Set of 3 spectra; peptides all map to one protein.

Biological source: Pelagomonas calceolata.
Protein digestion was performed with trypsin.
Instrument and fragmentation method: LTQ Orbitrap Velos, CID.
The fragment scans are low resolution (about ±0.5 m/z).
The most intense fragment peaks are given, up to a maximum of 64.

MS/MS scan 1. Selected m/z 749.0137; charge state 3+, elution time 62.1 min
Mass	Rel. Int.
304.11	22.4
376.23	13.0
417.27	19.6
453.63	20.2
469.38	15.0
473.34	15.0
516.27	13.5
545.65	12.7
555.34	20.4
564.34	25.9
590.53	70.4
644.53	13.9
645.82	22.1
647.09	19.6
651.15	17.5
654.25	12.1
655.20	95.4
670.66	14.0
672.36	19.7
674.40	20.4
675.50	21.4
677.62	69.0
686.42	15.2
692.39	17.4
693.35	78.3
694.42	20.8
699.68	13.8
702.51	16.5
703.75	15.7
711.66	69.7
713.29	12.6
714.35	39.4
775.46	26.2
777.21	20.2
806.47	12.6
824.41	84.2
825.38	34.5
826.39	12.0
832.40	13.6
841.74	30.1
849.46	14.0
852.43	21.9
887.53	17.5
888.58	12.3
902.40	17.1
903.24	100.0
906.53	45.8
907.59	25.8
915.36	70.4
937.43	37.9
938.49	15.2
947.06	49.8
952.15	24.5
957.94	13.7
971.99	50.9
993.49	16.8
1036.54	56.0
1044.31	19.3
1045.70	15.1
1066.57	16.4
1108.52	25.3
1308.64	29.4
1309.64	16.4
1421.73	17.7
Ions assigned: 304.11 y_2+, 417.27 y_3+, 469.38 y_7++, 564.34 y_4+, 590.53 b_9++, 645.82 b_10-H2O++, 655.20 b_10++, 670.66 y_11++, 693.35 y_5+, 694.42 y_5+ M+1, 702.51 b_11-H2O++, 711.66 b_11++, 777.21 b_12++, 824.41 y_6+, 825.38 y_6+ M+1, 832.40 b_13-H2O++, 841.74 b_13++, 887.53 y_15++, 906.53 b_6+, 907.59 b_6+ M+1, 915.36 b_14++, 937.43 y_7+, 938.49 y_7+ M+1, 993.49 b_7+, 1066.57 y_8+, 1108.52 b_8+, 1308.64 b_10+, 1309.64 b_10+ M+1, 1421.73 b_11+
Likeliest peptide: [+229.1629]-ELGETM[+15.9949]SDAELMEM[+15.9949]IER
Confidence: fairly high
Alternatives: [+229.1629]-ELGETM[+15.9949]SDAELM[+15.9949]EMIER - very low
The doubt is over which residue is modified.

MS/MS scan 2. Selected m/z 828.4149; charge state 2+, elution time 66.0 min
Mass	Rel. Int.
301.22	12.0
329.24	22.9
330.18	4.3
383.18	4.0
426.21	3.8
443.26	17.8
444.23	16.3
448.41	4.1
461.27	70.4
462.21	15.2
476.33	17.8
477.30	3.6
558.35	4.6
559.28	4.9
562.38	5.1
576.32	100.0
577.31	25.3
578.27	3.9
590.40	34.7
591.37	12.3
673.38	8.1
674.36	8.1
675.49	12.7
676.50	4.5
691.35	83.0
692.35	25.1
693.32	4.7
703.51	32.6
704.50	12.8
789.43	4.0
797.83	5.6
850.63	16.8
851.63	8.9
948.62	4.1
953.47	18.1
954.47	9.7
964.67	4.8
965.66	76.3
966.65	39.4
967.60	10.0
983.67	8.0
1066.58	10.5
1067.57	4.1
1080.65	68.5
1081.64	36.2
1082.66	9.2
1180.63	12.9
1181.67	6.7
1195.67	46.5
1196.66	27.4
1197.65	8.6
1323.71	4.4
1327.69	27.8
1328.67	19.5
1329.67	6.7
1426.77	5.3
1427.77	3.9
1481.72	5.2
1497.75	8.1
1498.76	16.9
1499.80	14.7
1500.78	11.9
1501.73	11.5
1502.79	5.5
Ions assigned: 301.22 a_1+, 329.24 b_1+, 443.26 y_4-H2O+, 448.41 a_2+, 461.27 y_4+, 462.21 y_4+ M+1, 476.33 b_2+, 558.35 y_5-H2O+, 559.28 y_5-NH3+, 562.38 a_3+, 576.32 y_5+, 577.31 y_5+ M+1, 590.40 b_3+, 591.37 b_3+ M+1, 673.38 y_6-H2O+, 674.36 y_6-NH3+, 675.49 a_4+, 691.35 y_6+, 692.35 y_6+ M+1, 703.51 b_4+, 704.50 b_4+ M+1, 789.43 y_7-NH3+, 850.63 b_5+, 851.63 b_5+ M+1, 948.62 b_6-NH3+, 953.47 y_8+, 954.47 y_8+ M+1, 965.66 b_6+, 966.65 b_6+ M+1, 1066.58 y_9+, 1067.57 y_9+ M+1, 1080.65 b_7+, 1081.64 b_7+ M+1, 1180.63 y_10+, 1181.67 y_10+ M+1, 1195.67 b_8+, 1196.66 b_8+ M+1, 1323.71 b_9+, 1327.69 y_11+, 1328.67 y_11+ M+1, 1481.72 b_11+
Likeliest peptide: [+229.1629]-VFNLFDDDQTGR
Confidence: high

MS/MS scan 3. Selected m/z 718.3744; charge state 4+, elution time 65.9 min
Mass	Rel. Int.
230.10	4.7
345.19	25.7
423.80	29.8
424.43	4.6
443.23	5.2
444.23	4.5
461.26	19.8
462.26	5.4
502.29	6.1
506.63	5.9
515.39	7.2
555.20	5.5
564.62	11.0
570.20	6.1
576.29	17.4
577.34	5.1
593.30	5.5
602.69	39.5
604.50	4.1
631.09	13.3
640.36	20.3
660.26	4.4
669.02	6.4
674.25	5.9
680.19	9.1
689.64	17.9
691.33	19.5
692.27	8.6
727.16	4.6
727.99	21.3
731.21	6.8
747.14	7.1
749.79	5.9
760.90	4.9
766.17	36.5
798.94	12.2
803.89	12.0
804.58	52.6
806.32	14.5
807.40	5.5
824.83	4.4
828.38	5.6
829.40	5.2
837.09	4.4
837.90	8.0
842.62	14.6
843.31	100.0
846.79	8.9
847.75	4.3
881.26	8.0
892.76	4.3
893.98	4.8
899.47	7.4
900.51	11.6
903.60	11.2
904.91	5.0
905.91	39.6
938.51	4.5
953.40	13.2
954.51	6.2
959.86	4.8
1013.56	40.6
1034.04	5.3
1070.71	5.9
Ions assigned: 345.19 b_1+, 423.80 b_5++, 443.23 y_4-H2O+, 461.26 y_4+, 462.26 y_4+ M+1, 564.62 b_10+++, 576.29 y_5+, 577.34 y_5+ M+1, 602.69 b_11+++, 640.36 b_12+++, 674.25 y_6-NH3+, 691.33 y_6+, 692.27 y_6+ M+1, 766.17 b_15+++, 804.58 b_16+++, 806.32 y_7+, 807.40 y_7+ M+1, 828.38 b_5-H2O+, 846.79 b_17+++, 953.40 y_8+, 954.51 y_8+ M+1
Likeliest peptide: [+229.1629]-DTREDIQK[+229.1629]VFNLFDDDQTGR
Confidence: high

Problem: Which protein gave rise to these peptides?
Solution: EF-hand domain-containing protein (PCAL00307_LOCUS14961, A0A6S8W940).

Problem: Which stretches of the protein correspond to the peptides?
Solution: DTREDIQKVFNLFDDDQTGR (90-109), VFNLFDDDQTGR (98-109), ELGETMSDAELMEMIER (121-137).

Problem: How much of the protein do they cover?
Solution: Of the 161 residues in the protein, the peptides cover 37, or 23%.